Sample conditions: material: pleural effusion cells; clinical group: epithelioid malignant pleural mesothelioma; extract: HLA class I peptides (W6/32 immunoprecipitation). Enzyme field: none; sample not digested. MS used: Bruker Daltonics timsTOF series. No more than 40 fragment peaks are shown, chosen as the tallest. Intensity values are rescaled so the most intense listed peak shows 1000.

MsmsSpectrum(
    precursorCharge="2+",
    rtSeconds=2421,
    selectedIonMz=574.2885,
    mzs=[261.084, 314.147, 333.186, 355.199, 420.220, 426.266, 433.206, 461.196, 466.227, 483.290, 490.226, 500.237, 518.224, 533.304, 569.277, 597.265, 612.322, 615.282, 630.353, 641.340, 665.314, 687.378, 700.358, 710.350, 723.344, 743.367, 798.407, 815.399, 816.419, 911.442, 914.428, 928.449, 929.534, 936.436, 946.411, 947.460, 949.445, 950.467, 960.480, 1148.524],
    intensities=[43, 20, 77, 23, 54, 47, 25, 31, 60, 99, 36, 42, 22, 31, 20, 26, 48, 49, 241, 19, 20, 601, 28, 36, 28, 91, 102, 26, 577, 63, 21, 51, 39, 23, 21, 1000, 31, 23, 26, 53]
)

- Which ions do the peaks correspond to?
  - 333.19: y2
- 420.22: y3
- 533.30: y4
- 630.35: y5
- 687.38: y6
- 816.42: y7
- 947.46: y8
- 461.20: b4
- 518.22: b5
- 615.28: b6
- 815.40: b8
- 798.41: y7-H2O
- 314.15: b3-H2O
- 597.27: b6-H2O
- 710.35: b7-H2O
- 433.21: a4
- 490.23: a5
- 261.08: internal ME
- 355.20: internal GPLS
- 426.27: internal PLSK

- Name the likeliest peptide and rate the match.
  SIMEGPLSKW
Estimated probability: 0.99